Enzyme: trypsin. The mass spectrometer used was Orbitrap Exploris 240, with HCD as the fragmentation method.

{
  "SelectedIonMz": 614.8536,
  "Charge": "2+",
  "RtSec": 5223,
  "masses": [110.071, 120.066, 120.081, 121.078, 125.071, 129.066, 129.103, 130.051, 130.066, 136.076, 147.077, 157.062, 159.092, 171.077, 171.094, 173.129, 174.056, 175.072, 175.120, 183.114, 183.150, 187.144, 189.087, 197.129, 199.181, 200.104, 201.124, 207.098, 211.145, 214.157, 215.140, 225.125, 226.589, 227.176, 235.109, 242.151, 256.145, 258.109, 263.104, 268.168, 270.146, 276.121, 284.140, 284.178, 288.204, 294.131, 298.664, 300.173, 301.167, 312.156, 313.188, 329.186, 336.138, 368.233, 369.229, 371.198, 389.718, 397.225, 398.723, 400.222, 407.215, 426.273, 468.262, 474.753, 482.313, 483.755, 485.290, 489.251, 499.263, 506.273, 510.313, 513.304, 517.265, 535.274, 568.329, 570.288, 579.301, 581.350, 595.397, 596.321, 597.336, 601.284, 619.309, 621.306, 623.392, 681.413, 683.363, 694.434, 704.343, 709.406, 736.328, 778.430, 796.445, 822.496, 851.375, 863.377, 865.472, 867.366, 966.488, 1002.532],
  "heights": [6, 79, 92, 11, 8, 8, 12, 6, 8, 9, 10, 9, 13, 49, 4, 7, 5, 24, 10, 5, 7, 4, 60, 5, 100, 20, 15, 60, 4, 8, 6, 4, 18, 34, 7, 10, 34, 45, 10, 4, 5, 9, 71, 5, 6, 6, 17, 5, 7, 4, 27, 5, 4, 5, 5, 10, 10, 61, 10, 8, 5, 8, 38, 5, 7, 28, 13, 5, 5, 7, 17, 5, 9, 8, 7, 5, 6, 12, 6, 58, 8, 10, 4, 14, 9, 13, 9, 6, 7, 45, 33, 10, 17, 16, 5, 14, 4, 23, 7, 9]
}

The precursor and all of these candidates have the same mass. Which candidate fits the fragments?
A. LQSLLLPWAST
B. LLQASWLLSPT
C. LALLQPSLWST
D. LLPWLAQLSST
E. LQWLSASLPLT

D; LLPWLAQLSST.

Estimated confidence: firm
Peak assignments: y1 +T (120.066), y2 +S (207.098), y3 +S (294.131), y4 +L (407.215), y5 +Q (535.274), y9 (1002.532), b2 +LL (227.176), b4 +PW (510.313), b5 +L (623.392), b6 +A (694.434), b7 +Q (822.496), y2-H2O (189.087), y3-H2O (276.121), y5-H2O (517.265), a2 (199.181), a4 (482.313), a5 (595.397), internal LAQ (313.188), internal QLS (329.186), internal LPW (397.225), internal AQLS (400.222), internal LAQL (426.273), internal PWLA (468.262), internal PWLAQ (596.321), internal PWLAQL (709.406), immonium W (159.092)